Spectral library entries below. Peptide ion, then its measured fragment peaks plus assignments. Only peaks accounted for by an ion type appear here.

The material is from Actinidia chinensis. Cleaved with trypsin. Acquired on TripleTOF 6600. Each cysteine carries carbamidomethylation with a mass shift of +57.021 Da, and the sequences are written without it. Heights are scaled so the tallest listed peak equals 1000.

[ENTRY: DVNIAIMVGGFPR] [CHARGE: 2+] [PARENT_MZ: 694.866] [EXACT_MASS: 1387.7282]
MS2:
[120.08] 168 "immonium F"
[175.12] 42 "y1"
[187.11] 210 "a2"
[214.12] 42 "internal VN"
[215.10] 98 "b2"
[228.14] 42 "internal NI"
[272.17] 98 "y2"
[299.17] 126 "internal NIA"
[329.14] 447 "b3"
[414.23] 56 "a4"
[419.24] 98 "y3"
[442.23] 247 "b4"
[476.26] 112 "y4"
[496.24] 84 "b5-NH3"
[513.27] 362 "b5"
[533.28] 277 "y5"
[626.35] 140 "b6"
[632.35] 266 "y6"
[740.37] 70 "b7-NH3"
[757.39] 70 "b7"
[763.39] 446 "y7"
[839.43] 56 "b8-NH3"
[876.47] 674 "y8"
[947.52] 1000 "y9"
[1060.60] 56 "y10"
[1157.60] 28 "y11-NH3"
[1174.64] 128 "y11"
END
Confidence: 90%

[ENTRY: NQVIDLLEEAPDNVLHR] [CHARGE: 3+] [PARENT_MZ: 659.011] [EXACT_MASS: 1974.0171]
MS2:
[175.12] 416 "y1"
[226.08] 416 "b2-NH3"
[243.11] 1000 "b2"
[312.18] 421 "y2"
[342.18] 333 "b3"
[683.38] 505 "b6"
[817.43] 999 "y14++"
[850.44] 962 "y7"
[866.96] 500 "y15++"
[921.48] 416 "y8"
[1179.57] 250 "y10"
END
Confidence: 99%

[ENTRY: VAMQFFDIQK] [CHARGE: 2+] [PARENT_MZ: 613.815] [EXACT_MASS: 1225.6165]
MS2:
[104.05] 220 "immonium M"
[120.08] 57 "immonium F"
[143.12] 85 "a2"
[147.11] 73 "y1"
[171.11] 199 "b2"
[242.15] 57 "internal IQ"
[258.14] 57 "y2-NH3"
[260.11] 267 "internal MQ"
[275.17] 47 "y2"
[302.15] 72 "b3"
[407.18] 43 "internal MQF"
[430.21] 104 "b4"
[503.28] 133 "y4"
[520.25] 76 "y8-NH3++"
[528.77] 423 "y8++"
[538.23] 40 "internal QFFD"
[564.27] 57 "y9++"
[577.28] 181 "b5"
[650.35] 379 "y5"
[724.36] 47 "b6"
[797.42] 1000 "y6"
[839.38] 47 "b7"
[907.46] 76 "y7-H2O"
[908.45] 218 "y7-NH3"
[925.47] 548 "y7"
[1056.52] 718 "y8"
[1127.56] 288 "y9"
[1226.62] 468 "precursor"
END
Confidence: 99%

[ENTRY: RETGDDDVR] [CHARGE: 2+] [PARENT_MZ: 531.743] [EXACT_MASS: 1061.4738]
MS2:
[158.09] 10 "y1-NH3"
[175.12] 35 "y1"
[274.19] 963 "y2"
[389.21] 39 "y3"
[504.24] 55 "y4"
[522.74] 31 "precursor-H2O++"
[523.23] 43 "precursor-NH3++"
[559.25] 51 "b5"
[674.28] 61 "b6"
[772.28] 33 "b7-NH3"
[789.30] 1000 "b7"
[888.37] 37 "b8"
[906.38] 20 "y8"
END
Confidence: 99%